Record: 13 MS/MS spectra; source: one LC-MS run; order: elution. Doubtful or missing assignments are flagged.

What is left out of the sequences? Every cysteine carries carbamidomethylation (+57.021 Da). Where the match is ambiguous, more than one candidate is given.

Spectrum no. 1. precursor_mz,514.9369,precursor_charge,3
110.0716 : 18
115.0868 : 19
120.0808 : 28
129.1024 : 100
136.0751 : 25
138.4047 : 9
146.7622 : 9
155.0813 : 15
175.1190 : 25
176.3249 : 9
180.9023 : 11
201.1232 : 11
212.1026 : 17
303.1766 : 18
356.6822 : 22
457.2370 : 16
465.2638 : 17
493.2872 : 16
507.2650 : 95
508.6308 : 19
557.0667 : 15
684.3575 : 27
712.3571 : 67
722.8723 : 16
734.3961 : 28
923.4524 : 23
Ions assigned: 175.12 is y(1), 303.18 is y(2), 507.27 is y(4), 734.40 is y(6), 712.36 is b(7), 356.68 is b(7)++, 923.45 is b(9), 684.36 is a(7), 155.08 is internal GP, 212.10 is internal PN, 120.08 is imm. F
Peptide matches:
1. VARPCAGPNLGFQR (prob. 0.90)
Mods: only the fixed ones
Monoisotopic mass: 1541.7885 Da
Precursor error: +0.2 ppm
Observed mass: 1541.789 Da
Order taken from the database: V1-G7, G11-F12

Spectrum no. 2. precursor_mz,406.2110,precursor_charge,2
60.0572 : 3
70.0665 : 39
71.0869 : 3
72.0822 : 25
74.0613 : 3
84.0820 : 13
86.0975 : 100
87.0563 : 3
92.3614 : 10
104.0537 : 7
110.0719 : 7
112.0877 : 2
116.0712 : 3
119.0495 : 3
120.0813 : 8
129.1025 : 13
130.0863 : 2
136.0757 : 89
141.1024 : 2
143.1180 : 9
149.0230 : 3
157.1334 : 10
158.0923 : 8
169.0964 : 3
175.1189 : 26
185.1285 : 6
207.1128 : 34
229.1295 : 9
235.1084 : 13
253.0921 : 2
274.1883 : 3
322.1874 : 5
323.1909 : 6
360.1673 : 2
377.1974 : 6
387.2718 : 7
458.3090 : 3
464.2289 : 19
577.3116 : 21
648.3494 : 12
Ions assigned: 175.12 is y(1), 377.20 is y(3), 464.23 is y(4), 577.31 is y(5), 648.35 is y(6), 235.11 is b(2), 158.09 is y(1)-NH3, 229.13 is y(2)-NH3, 360.17 is y(3)-NH3, 207.11 is a(2), 157.13 is internal AI-CO, 185.13 is internal AI, 86.10 is imm. L/I, 104.05 is imm. M, 112.09 is imm. R-NH3, 136.08 is imm. Y
Peptide matches:
1. YAISMAR (prob. 0.90)
Mods: none
Monoisotopic mass: 810.4058 Da
Precursor error: +2.0 ppm
Observed mass: 810.407 Da
Order taken from the database: M5-A6

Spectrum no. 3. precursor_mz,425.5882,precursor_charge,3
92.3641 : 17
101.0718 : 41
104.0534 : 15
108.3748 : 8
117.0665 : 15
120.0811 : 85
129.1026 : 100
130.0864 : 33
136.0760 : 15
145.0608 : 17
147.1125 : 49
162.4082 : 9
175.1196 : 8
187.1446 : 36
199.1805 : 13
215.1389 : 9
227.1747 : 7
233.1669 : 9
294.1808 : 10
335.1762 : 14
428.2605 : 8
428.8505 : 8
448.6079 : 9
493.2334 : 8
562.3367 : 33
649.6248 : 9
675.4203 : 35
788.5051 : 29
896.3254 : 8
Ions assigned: 147.11 is y(1), 335.18 is y(3), 562.34 is y(5), 675.42 is y(6), 788.51 is y(7), 145.06 is b(2), 129.10 is y(1)-H2O, 130.09 is y(1)-NH3, 117.07 is a(2), 101.07 is imm. Q, 104.05 is imm. M
Peptide matches:
1. SGQTLIIVKGMK (prob. 0.98)
Mods: none
Monoisotopic mass: 1273.7428 Da
Precursor error: -0.0 ppm
Observed mass: 1273.743 Da
Order taken from the database: S1-G2, Q3-L5, V8-K9, G10-M11

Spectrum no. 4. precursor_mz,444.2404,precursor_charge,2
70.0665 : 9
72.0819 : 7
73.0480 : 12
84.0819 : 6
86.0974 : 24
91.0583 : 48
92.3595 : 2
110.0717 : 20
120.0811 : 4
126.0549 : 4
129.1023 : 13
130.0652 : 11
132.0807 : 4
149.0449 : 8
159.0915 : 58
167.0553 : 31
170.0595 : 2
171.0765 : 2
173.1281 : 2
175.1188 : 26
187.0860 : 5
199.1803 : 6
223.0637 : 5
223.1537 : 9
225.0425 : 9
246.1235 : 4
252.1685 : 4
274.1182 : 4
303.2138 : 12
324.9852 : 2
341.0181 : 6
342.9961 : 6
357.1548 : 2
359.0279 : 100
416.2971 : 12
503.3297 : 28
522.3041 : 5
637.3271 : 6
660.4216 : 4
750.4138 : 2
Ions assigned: 175.12 is y(1), 303.21 is y(2), 416.30 is y(3), 503.33 is y(4), 252.17 is y(4)++, 171.08 is a(2), 357.15 is a(3), 84.08 is imm. K-NH3, 86.10 is imm. L/I, 159.09 is imm. W
Peptide matches:
1. (pyro)-QSWSLKR (prob. 0.65)
2. something else (prob. 0.35)
Observed mass: 886.466 Da

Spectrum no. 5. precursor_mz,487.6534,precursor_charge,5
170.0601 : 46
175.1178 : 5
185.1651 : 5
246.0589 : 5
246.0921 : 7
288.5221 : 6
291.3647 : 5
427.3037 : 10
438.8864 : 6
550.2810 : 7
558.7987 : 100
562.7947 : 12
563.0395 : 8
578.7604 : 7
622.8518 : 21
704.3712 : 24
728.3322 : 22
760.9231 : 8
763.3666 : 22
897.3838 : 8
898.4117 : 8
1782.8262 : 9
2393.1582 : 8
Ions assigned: 175.12 is y(1), 550.28 is y(5), 558.80 is y(10)++, 622.85 is y(11)++, 704.37 is y(12)++, 760.92 is y(13)++, 897.38 is b(8)-NH3
Peptide matches:
1. WNRTPSGDLYKPLRAEGGNFR (prob. 0.90)
Mods: none
Monoisotopic mass: 2433.2302 Da
Precursor error: +0.2 ppm
Observed mass: 2433.231 Da
Order taken from the database: W1-D8, P12-E16, G17-F20

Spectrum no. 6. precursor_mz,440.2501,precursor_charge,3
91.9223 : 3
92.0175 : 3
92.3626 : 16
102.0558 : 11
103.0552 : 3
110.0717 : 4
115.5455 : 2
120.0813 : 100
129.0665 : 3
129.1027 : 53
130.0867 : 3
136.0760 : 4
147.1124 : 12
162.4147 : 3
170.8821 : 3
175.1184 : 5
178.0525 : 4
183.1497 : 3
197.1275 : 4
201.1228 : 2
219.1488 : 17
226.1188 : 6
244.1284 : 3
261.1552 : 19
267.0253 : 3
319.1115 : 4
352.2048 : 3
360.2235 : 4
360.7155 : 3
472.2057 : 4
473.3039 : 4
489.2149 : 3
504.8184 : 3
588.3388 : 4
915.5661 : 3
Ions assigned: 147.11 is y(1), 261.16 is y(2), 360.22 is y(3), 473.30 is y(4), 588.34 is y(5), 129.10 is y(1)-H2O, 130.09 is y(1)-NH3, 244.13 is y(2)-NH3, 219.15 is a(2), 472.21 is internal LNED, 102.06 is imm. E, 120.08 is imm. F
Peptide matches:
1. FVKLNEDLVNK (prob. 0.95)
Mods: none
Monoisotopic mass: 1317.7293 Da
Precursor error: -0.6 ppm
Observed mass: 1317.728 Da
Order taken from the database: F1-E6

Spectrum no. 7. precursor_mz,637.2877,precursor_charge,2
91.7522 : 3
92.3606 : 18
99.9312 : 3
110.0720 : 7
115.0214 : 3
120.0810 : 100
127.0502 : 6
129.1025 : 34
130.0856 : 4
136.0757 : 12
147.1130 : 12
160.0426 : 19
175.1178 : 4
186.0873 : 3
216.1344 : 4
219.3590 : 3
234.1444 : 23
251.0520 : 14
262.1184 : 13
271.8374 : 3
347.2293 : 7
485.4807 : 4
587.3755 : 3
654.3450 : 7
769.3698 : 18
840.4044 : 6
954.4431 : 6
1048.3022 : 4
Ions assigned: none
Peptide matches: none found
Observed mass: 1272.561 Da

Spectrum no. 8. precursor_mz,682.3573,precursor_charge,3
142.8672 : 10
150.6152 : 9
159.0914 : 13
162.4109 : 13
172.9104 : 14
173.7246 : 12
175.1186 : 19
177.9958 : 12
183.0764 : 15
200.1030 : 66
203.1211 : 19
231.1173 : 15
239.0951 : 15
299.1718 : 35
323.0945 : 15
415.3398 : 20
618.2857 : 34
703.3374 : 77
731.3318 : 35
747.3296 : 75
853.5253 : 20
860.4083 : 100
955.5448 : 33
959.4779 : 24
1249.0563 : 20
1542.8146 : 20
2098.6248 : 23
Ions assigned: 618.29 is y(5), 747.33 is y(6), 860.41 is y(7), 959.48 is y(8), 955.54 is b(8), 1542.81 is b(13)
Peptide matches:
1. LKKIEEDVMVLEDQNNK (prob. 0.90)
Mods: none
Monoisotopic mass: 2044.0511 Da
Precursor error: -0.5 ppm
Observed mass: 2044.050 Da
Order taken from the database: L1-V8, Q14-K17

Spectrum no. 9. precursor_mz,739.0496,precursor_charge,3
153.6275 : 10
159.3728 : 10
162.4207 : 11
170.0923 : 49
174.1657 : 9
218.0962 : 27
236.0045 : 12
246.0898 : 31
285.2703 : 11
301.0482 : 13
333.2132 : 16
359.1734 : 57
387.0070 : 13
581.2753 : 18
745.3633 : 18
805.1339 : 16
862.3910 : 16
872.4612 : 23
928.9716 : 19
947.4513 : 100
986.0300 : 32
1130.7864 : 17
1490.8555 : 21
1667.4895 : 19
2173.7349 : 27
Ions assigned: 333.21 is y(3), 947.45 is y(8), 928.97 is y(17)++, 246.09 is b(2), 359.17 is b(3), 218.10 is a(2)
Peptide matches:
1. NMLLVGVHGPHIPCEEVSVK (prob. 0.90)
Mods: only the fixed ones
Monoisotopic mass: 2214.1289 Da
Precursor error: -0.9 ppm
Observed mass: 2214.127 Da
Order taken from the database: N1-M2, L4-I12, P13-V17, S18-K20

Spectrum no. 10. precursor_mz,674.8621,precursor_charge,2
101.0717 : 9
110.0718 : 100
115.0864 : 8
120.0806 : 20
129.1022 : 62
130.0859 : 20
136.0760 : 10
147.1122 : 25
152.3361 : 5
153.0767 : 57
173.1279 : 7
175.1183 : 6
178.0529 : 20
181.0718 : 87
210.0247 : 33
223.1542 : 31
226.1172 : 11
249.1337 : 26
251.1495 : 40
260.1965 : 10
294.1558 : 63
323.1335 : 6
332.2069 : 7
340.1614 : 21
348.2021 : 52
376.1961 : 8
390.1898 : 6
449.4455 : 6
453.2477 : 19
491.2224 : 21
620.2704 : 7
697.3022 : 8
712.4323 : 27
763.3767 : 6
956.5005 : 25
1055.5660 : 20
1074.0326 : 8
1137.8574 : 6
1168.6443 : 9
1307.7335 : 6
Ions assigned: none
Peptide matches: unassigned
Observed mass: 1347.710 Da

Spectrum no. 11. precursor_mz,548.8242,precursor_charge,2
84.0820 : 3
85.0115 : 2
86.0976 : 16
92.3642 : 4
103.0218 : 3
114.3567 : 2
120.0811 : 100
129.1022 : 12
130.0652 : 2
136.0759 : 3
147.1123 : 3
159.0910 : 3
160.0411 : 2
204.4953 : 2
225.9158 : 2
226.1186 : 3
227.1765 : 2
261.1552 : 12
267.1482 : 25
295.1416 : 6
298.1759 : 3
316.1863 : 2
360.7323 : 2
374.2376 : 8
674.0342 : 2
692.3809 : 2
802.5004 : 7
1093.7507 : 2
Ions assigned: 147.11 is y(1), 261.16 is y(2), 374.24 is y(3), 802.50 is y(7), 295.14 is b(2), 129.10 is y(1)-H2O, 267.15 is a(2), 227.18 is internal LL, 298.18 is internal TTL-H2O, 316.19 is internal TTL, 86.10 is imm. L/I, 120.08 is imm. F
Peptide matches:
1. FFTTLLLNK (prob. 0.70)
2. something else (prob. 0.30)
Observed mass: 1095.634 Da

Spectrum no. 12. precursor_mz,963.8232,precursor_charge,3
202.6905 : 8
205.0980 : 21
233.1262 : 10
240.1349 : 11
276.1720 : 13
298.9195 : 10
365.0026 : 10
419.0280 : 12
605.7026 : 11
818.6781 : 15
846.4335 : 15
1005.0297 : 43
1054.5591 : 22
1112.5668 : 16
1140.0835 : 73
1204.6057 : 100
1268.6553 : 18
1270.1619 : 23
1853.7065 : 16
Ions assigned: none
Peptide matches: not identified
Observed mass: 2888.448 Da

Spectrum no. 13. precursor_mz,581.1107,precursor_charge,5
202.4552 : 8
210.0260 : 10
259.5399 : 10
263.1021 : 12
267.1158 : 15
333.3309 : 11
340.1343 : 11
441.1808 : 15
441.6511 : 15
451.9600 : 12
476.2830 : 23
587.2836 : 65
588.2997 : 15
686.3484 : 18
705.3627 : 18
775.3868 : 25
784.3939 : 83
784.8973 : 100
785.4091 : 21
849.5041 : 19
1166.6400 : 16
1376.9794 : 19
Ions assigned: none
Peptide matches: no confident match
Observed mass: 2900.517 Da

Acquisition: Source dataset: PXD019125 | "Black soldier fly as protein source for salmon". Organism: Salmo salar. Protease for the digest: trypsin. Instrument: Q Exactive, HCD.